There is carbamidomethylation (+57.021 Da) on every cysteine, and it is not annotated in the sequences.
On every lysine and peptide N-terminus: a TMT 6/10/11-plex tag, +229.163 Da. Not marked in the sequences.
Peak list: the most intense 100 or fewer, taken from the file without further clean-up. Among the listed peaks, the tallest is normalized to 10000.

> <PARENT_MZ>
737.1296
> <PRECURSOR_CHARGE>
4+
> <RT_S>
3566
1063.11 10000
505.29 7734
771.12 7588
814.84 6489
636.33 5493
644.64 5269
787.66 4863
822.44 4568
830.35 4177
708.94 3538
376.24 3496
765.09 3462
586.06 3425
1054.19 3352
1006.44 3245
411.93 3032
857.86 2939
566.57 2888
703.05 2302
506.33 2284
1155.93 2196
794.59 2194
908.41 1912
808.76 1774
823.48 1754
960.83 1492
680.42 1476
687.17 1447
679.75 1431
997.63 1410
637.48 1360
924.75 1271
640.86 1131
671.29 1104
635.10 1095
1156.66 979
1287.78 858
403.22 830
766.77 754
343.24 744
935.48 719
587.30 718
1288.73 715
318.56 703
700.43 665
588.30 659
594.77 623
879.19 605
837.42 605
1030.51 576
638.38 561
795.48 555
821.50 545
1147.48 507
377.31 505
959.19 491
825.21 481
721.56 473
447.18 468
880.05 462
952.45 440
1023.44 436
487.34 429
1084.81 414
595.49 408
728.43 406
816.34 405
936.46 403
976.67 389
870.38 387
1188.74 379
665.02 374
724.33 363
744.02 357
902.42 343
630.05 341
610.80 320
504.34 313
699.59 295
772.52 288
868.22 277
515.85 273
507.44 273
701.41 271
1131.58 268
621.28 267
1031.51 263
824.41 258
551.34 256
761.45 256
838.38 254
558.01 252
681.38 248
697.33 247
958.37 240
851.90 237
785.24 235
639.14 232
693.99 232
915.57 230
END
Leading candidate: LPFLDSQTGVAQSNCYIWMEK
Match confidence: 99%
Modified residues: only the fixed ones | Calculated mass: 2944.4869 Da | Mass error: +0.8 ppm | Matched intensity: 48% | Cleavages seen: 15 of 20 | Protein's organism: Homo sapiens | Observed mass: 2944.489 Da | Order not shown by the fragments: P2-L4, D5-S6, Q12-S13, N14-C15
Matched peaks: 343.24: b1, 376.24: y1, 377.31: y1 M+1, 411.93: y4++, 505.29: y2, 506.33: y2 M+1, 566.57: b8++, 636.33: y3, 637.48: y3 M+1, 644.64: b10++, 679.75: b11++, 687.17: y8++, 700.43: b4, 701.41: b4 M+1, 787.66: b13++, 794.59: y10++, 822.44: y4, 823.48: y4 M+1, 830.35: y11++, 902.42: b6, 908.41: y13++, 924.75: b15++, 935.48: y5, 936.46: y5 M+1, 1006.44: b16++, 1030.51: b7, 1031.51: b7 M+1, 1131.58: b8, 1155.93: b18++, 1188.74: b9, 1287.78: b10, 1288.73: b10 M+1

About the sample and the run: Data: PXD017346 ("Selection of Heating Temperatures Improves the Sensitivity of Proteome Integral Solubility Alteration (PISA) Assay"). Taxonomy: Homo sapiens. Sample details: material: cell line lysate. Protein cleavage by trypsin. Mass spectrometer Orbitrap Fusion, fragmentation CID. Fragments were measured at unit resolution, so match them within 0.5 m/z.